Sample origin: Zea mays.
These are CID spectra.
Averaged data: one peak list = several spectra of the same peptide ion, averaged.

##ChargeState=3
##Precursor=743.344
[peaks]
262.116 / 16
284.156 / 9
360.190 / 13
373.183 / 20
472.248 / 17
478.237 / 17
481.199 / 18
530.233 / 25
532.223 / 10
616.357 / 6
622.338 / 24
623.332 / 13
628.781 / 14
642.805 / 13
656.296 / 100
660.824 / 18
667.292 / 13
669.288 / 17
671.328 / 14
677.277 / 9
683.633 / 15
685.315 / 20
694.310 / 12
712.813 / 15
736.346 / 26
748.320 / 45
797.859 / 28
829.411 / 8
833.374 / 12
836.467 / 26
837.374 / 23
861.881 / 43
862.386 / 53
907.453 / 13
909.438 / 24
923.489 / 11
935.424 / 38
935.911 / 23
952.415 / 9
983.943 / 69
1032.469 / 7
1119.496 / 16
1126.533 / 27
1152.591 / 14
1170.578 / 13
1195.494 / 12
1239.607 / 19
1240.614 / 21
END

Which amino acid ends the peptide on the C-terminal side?
K, lysine.

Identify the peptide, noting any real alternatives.
FNPFGAVAASADQDGLHHMDK - high

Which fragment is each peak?
y19^3	656.30
b19^2	983.94
y17^2 13C	862.39
y14^2	748.32
y17^2	861.88
y18^2	935.42
y15^2	797.86
y4	530.23
y7	837.37
y18^2 13C	935.91
PFGA internal	373.18
PFGAV internal	472.25
b2	262.12
y13^2	712.81
y5	667.29
y16^2	833.37
y10	1195.49
y20^3	694.31
y9-NH3^2	532.22
y8	952.42
y12^2	677.28
b20-H2O^2	1032.47